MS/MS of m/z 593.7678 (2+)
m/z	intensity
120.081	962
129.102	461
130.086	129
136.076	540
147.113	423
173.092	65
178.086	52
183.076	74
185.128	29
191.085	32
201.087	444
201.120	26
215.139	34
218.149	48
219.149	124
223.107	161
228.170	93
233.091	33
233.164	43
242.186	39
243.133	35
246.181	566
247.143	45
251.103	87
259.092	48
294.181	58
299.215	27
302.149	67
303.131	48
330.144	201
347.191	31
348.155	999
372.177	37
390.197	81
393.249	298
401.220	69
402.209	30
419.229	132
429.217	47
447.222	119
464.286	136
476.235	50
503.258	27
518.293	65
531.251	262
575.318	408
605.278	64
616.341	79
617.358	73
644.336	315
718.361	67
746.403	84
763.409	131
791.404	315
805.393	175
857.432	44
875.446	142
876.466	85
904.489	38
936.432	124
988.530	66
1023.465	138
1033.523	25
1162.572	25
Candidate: YSMSLEEEAK
Confidence in the match: near certain
Modifications: none
Elemental formula: C50H79N11O20S
Calculated monoisotopic mass: 1185.5224 Da
Error: -1.1 ppm
Bond coverage: 9 of 9
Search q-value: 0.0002
Observed mass: 1185.521 Da
Order not fixed by the main ion series: none
Identified fragments:
* 147.113 = y1
* 218.149 = y2
* 347.191 = y3
* 476.235 = y4
* 605.278 = y5
* 718.361 = y6
* 805.393 = y7
* 936.432 = y8
* 1023.465 = y9
* 251.103 = b2
* 129.102 = y1-H2O
* 130.086 = y1-NH3
* 201.120 = y2-NH3
* 233.091 = b2-H2O
* 223.107 = a2
* 372.177 = int(LEE)
* 136.076 = imm(Y)

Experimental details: Sample details: organism: Metallosphaera javensis; material: whole cells; treatment: none (host monoculture). Protease for the digest: trypsin. Instrument = Orbitrap Exploris 480; fragmentation = HCD.